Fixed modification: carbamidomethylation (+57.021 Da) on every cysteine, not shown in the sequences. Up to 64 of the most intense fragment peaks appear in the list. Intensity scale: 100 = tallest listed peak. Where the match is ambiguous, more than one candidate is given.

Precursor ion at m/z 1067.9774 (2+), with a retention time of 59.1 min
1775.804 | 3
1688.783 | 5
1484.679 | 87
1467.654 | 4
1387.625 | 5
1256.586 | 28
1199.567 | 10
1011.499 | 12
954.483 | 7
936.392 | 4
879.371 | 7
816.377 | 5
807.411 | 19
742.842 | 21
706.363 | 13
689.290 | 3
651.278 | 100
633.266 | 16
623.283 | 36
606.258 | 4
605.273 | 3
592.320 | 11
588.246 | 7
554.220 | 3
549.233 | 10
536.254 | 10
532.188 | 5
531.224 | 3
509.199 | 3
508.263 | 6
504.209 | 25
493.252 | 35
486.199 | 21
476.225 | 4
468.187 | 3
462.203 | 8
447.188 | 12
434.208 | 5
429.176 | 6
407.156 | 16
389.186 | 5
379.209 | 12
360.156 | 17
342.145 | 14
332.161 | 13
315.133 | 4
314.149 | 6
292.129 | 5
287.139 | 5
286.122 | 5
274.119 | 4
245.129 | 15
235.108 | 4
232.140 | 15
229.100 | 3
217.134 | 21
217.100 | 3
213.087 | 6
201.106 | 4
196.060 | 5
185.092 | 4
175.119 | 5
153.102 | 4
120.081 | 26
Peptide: DPFSGFPMGMGGFTNVNFGR (0.99)
Elemental formula: C96H135N25O27S2 | Calculated mass: 2133.9401 Da | Mass error: +0.1 ppm | Bond coverage: 17 of 19 | Source protein: DnaJ homolog subfamily B member 1 (DNAJB1, P25685) | Precursor neutral mass: 2133.940 Da | Residues whose order the peaks leave open: D1-P2, M10-G11
Peak annotations: 651.278 b6; 1484.679 y14; 623.283 a6; 493.252 y4; 1256.586 y12; 120.081 F immonium; 504.209 b5; 742.842 y14++; 486.199 b5-H2O; 217.134 internal-PF-CO; 807.411 y7; 360.156 b3; 633.266 b6-H2O; 245.129 internal-PF; 232.140 y2; 342.145 b3-H2O; 332.161 a3; 706.363 y6; 447.188 b4; 379.209 y3; 1011.499 y9; 592.320 y5; 536.254 internal-PFSGF; 1199.567 y11; 879.371 b8; 954.483 y8; 213.087 b2; 429.176 b4-H2O; 292.129 internal-FSG; 286.122 internal-PMG; 1387.625 y13; 175.119 y1; 816.377 y15++; 274.119 internal-FSG-H2O; 185.092 a2; 201.106 internal-PM-CO; 235.108 internal-FS; 936.392 b9; 1467.654 y14-NH3; 476.225 y4-NH3; 229.100 internal-PM; 1775.804 y17

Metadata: This one is from Homo sapiens. How were the ions fragmented? By HCD.